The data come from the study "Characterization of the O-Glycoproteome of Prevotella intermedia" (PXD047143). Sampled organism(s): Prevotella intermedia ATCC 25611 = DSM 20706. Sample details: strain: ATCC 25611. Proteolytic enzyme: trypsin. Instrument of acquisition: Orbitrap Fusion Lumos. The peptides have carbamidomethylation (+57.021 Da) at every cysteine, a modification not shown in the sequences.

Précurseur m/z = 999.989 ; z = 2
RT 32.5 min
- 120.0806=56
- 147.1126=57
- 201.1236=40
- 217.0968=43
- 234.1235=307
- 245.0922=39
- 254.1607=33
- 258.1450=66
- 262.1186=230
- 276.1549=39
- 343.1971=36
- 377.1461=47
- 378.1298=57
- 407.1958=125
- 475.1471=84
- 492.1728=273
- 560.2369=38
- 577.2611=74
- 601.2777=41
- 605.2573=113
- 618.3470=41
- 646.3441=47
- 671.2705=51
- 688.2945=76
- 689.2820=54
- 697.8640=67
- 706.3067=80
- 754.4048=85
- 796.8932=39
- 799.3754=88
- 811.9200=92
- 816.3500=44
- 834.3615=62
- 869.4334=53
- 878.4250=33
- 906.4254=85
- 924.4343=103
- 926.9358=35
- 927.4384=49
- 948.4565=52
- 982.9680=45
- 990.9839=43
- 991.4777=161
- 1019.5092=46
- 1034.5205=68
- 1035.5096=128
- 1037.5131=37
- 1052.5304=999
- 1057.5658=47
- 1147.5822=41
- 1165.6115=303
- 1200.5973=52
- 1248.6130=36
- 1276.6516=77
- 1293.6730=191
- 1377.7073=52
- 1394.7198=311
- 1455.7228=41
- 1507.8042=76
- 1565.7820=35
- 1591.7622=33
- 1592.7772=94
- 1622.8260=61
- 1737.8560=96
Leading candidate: NFDDLTQIPRPTGHMEK
Probability: 0.99
Molecular formula: C86H135N25O28S; Monoisotopic mass: 1997.9629 Da; Share of listed intensity explained: 86%; Observed mass: 1997.963 Da
Interpreted peaks: imm(F) = 120.08, y1+ = 147.11, a2+ = 234.12, b2-NH3+ = 245.09, internal PR = 254.16, y2-H2O+ = 258.15, b2+ = 262.12, y2+ = 276.15, internal LTQ = 343.20, b3+ = 377.15, internal FDD = 378.13, y3+ = 407.20, b4-NH3+ = 475.15, b4+ = 492.17, a5+ = 577.26, y5+ = 601.28, b5+ = 605.26, internal PRPTGH = 646.34, b6-H2O+ = 688.29, b6-NH3+ = 689.28, y12++ = 697.86, b6+ = 706.31, y13++ = 754.40, b14++ = 796.89, y7+ = 799.38, y14++ = 811.92, b7-H2O+ = 816.35, b7+ = 834.36, y15++ = 869.43, b16++ = 926.94, b16++ iso1 = 927.44, p-H2O++ = 990.98, p-NH3++ = 991.48, y9-H2O+ = 1034.52, y9-NH3+ = 1035.51, y9+ = 1052.53, y10+ = 1165.61, b10+ = 1200.60, y11-NH3+ = 1276.65, y11+ = 1293.67, y12+ = 1394.72, b13+ = 1455.72, y13+ = 1507.80, b14+ = 1592.78, y14+ = 1622.83, y15+ = 1737.86